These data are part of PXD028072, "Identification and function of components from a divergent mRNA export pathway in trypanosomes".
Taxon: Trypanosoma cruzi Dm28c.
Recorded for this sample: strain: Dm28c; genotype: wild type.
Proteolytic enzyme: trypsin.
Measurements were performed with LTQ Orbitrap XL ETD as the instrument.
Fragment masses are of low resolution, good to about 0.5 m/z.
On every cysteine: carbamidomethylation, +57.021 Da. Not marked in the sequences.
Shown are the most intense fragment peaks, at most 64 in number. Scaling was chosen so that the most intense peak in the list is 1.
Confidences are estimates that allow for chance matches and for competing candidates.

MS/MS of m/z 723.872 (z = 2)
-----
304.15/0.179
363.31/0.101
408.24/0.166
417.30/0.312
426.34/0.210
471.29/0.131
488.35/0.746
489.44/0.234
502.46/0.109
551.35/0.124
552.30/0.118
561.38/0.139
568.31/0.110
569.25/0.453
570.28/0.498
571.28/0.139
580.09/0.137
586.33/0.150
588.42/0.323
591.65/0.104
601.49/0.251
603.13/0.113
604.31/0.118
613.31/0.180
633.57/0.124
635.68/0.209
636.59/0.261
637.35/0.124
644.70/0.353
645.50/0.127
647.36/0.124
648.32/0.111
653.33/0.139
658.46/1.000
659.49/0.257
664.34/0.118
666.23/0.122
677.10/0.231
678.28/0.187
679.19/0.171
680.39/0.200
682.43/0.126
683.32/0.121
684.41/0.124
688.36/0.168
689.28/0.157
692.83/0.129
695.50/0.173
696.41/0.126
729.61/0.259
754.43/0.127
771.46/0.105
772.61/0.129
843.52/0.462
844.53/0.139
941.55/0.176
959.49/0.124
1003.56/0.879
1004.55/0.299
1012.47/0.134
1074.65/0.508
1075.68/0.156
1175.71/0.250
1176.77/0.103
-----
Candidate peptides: {"GTLTACNAGLALER": "near certain"}
Modifications: only the fixed ones
Molecular formula: C59H103N19O21S
Backbone bonds with an ion: 11 of 13
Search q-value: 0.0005
Source protein: Glycerate kinase (TCDM_06036, V5AXK4)
Protein positions: 22-35
Protein's organism: Trypanosoma cruzi
Precursor neutral mass: 1445.729 Da
Stretches of unproven order: T2-L3, E13-R14
Peak labels: y2 = 304.15; y3 = 417.30; y4 = 488.35; y5 = 601.49; y6 = 658.46; y7 = 729.61; y8 = 843.52; y9 = 1003.56; y9²⁺ = 502.46; y10 = 1074.65; y11 = 1175.71; y11²⁺ = 588.42; y13²⁺ = 695.50; b6 = 604.31; b10 = 959.49; y4-NH3 = 471.29; b5-H2O = 426.34; b6-H2O = 586.33; b8-H2O = 771.46; b10-H2O = 941.55; b11-H2O = 1012.47; y4 isotope = 489.44; y6 isotope = 659.49; y8 isotope = 844.53; y9 isotope = 1004.55; y10 isotope = 1075.68; y11 isotope = 1176.77